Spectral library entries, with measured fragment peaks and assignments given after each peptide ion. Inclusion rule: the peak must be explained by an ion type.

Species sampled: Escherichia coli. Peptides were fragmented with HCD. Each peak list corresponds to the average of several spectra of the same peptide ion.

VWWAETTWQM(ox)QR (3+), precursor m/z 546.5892
159.090, 999 = Imm-W
175.118, 82 = y1
230.129, 71 = internal-WA-CO
258.120, 157 = internal-WA
258.157, 284 = a2
286.151, 399 = b2
288.132, 79 = internal-TW
303.174, 78 = y2
315.142, 50 = internal-WQ
373.164, 112 = internal-WW
382.674, 127 = y5++
386.208, 176 = y3-CH4SO
387.161, 159 = internal-WAE
450.208, 378 = y3
472.228, 186 = b3
514.268, 370 = y4-CH4SO
543.268, 103 = b4
561.239, 221 = y4-NH3
578.265, 766 = y4
672.312, 80 = b5
700.346, 268 = y5-CH4SO
764.342, 374 = y5
801.396, 88 = y6-CH4SO
902.446, 72 = y7-CH4SO
966.431, 134 = y7
Assignment confidence: very strong

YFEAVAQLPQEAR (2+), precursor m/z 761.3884
120.081, 403 = Imm-F
136.076, 722 = Imm-Y
175.119, 160 = y1
201.087, 104 = internal-EA
246.156, 143 = y2
277.118, 136 = internal-FE
283.144, 811 = a2
299.171, 88 = internal-VAQ
300.155, 105 = internal-EAV
311.138, 517 = b2
348.155, 250 = internal-FEA
440.181, 300 = b3
447.222, 43 = internal-FEAV
511.218, 260 = b4
582.294, 50 = y5-H2O
583.285, 84 = y5-NH3
600.309, 738 = y5
713.393, 295 = y6
824.425, 74 = y7-NH3
841.451, 347 = y7
912.489, 999 = y8
1011.557, 373 = y9
1082.593, 274 = y10
1211.636, 219 = y11
Assignment confidence: very strong

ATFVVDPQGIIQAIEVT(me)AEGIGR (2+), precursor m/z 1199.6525
120.081, 800 = Imm-F
173.092, 104 = b2
175.119, 180 = y1
219.150, 244 = internal-FV-CO
226.120, 267 = internal-PQ
232.142, 104 = y2
247.145, 150 = internal-FV
283.141, 278 = internal-PQG
302.151, 999 = b3-H2O
320.161, 303 = b3
391.236, 174 = a4
396.226, 169 = internal-PQGI
398.168, 134 = internal-DPQG
402.246, 263 = y4
419.230, 212 = b4
602.328, 51 = y6
816.462, 114 = y8
945.507, 125 = y9
1058.588, 119 = y10
1129.625, 162 = y11
1257.676, 226 = y12
1258.699, 89 = y12 isotope
1370.772, 308 = y13
1765.985, 709 = y17
1881.004, 126 = y18
Assignment confidence: very strong